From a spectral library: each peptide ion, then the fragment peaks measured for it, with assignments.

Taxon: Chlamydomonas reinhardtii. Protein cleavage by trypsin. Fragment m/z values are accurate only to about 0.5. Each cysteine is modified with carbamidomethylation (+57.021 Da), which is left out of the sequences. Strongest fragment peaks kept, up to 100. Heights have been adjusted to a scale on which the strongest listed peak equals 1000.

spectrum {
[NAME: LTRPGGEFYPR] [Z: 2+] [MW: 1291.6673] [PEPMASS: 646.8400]
Peak m/z	int	ion
255.1	93	y2-NH3
272.1	46	y2
343.2	60	a3
354.3	47	b3-NH3
371.2	260	b3
372.2	83	b3 isotope
401.1	86
418.2	125	y3-NH3
421.6	48
422.2	43
435.3	112	y3
436.1	98
438.4	86
440.9	42
461.4	62
462.2	89
467.8	74
488.6	38
498.9	58
502.2	89
502.8	71
505.3	162
506.0	43
514.3	129
525.5	46
526.2	50
531.1	122
531.8	111
540.0	70
541.1	82
546.3	48
548.2	82
549.2	54
552.7	44
555.1	43
560.5	70
562.0	113
574.5	40
581.5	60
582.3	482	y4 or b6
583.4	327
584.4	73
586.6	104
590.1	65
590.9	50
597.4	40
599.2	41
607.5	81
608.4	47
611.3	59
612.2	59
615.5	42
616.4	77
617.5	66
618.9	41
620.8	41
624.1	75
625.0	239
626.0	196
628.2	40
629.1	429
629.8	274
630.8	63
632.3	59
635.1	72
636.3	56
637.9	593	parent-H2O++
638.8	399
669.4	52
711.3	394	y5
712.3	131	y5 isotope
747.7	92
748.4	111
751.5	40
758.9	43
760.1	81
768.5	44
823.0	247
842.5	320
843.4	152
844.4	54
845.6	37
858.4	107	b8
859.4	62	b8 isotope
873.5	44
874.6	40
901.5	42
922.4	1000	y8
923.4	730	y8 isotope
924.5	139
993.5	85	a9
994.5	51
1004.2	38
1021.5	325	b9
1022.5	216	b9 isotope
1023.5	68
1050.5	52
1062.6	45
1119.6	83
1137.7	47
}
Confidence: almost certain, 99%

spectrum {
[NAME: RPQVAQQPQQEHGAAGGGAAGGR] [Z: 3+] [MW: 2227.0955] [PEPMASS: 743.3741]
Peak m/z	int	ion
254.1	165	b2
267.0	363
340.9	190	b6++
354.1	188
404.7	170	b7++
414.3	168
415.0	161
460.7	238
466.7	139
470.2	151
475.8	166
483.2	330
492.1	214
493.4	145
500.5	278
510.7	136
549.6	350
552.2	183
565.5	296
588.0	138
594.9	152
602.4	881	y8
611.5	706
619.2	210
625.3	175
633.7	157
639.4	207
654.7	147
655.3	211	y9-H2O
673.3	465	y9
676.5	463
677.8	359
679.7	317
680.4	249	b6
681.3	310
682.6	173
683.6	203
690.7	361
691.6	236
696.7	146
697.6	216
700.4	359
702.1	417
704.0	278
706.8	229
708.6	455
711.1	911	y16++
712.5	205
714.3	1000	b12++
715.4	248
717.2	154
717.8	369
718.7	252
725.5	749
726.5	482
727.6	377
728.7	294
732.3	191
734.3	253
737.9	286
761.0	189
764.7	304
766.0	523
774.3	172
779.1	456
781.8	144
791.2	214
798.2	194
801.4	804	y11
802.4	560
803.4	201
807.7	240
808.6	555	b7
809.5	157	b7 isotope
810.2	219
814.2	519	b15++
819.4	139
828.8	186
847.3	241
871.3	200
890.0	154
891.1	135
899.5	154	b18++
938.5	482	y12
939.5	366	y12 isotope
941.6	145
970.4	168
976.8	137
1000.6	233
1030.5	230
1033.5	167	b9
1034.6	510
1038.0	188
1067.6	200
1136.5	154
1161.4	162
1163.4	190
1290.6	391	b11
1291.8	192	b11 isotope
1292.7	287
}
Confidence: almost certain, 99%

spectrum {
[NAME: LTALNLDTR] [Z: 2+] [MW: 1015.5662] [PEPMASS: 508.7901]
Peak m/z	int	ion
175.1	27	y1
185.1	58
187.2	44	a2
197.2	47	b2-H2O
199.2	51
215.1	103	b2
227.2	46
268.2	84	b3-H2O
276.2	221	y2
286.2	55	b3
287.3	33
314.2	66
322.8	82
336.6	32
341.2	45
371.2	57
391.2	105	y3
396.4	55
399.3	114	b4
401.8	95	y7++
405.0	57
410.4	30
416.3	38
427.2	34
431.6	67
439.0	26
448.0	76
448.8	35
449.8	51
452.2	81	y8++
453.0	39
454.7	1000
460.6	171
467.0	25
468.2	36
469.4	31
476.4	24
477.6	42
478.4	45
486.4	31
487.6	57
488.3	31
489.0	26
490.3	62
491.2	95
492.7	37
493.4	41
496.3	54	b5-NH3
497.3	62
500.0	745	parent-H2O++
501.2	31
502.1	81
541.5	38
550.4	193
551.4	51
591.4	57
597.6	26
598.5	27
601.3	24	y5-NH3
607.0	247
608.0	94
609.4	52	b6-NH3
611.6	50
613.6	25
618.4	246	y5
619.4	82	y5 isotope
626.5	35	b6
635.3	28
642.3	27
646.2	23
647.1	150
655.3	28
661.4	27
671.6	82
672.4	54
673.4	26
674.5	25
675.4	50
677.5	66
680.6	397
681.4	162
690.3	155
691.1	84
704.4	66
716.1	67
717.0	31
731.4	132	y6
732.5	77	y6 isotope
741.5	113	b7
742.4	37	b7 isotope
783.5	61
788.5	25
789.5	173
790.5	82
802.5	403	y7
803.5	152	y7 isotope
833.5	103
898.6	68
903.5	36	y8
904.5	35
}
Confidence: almost certain, 99%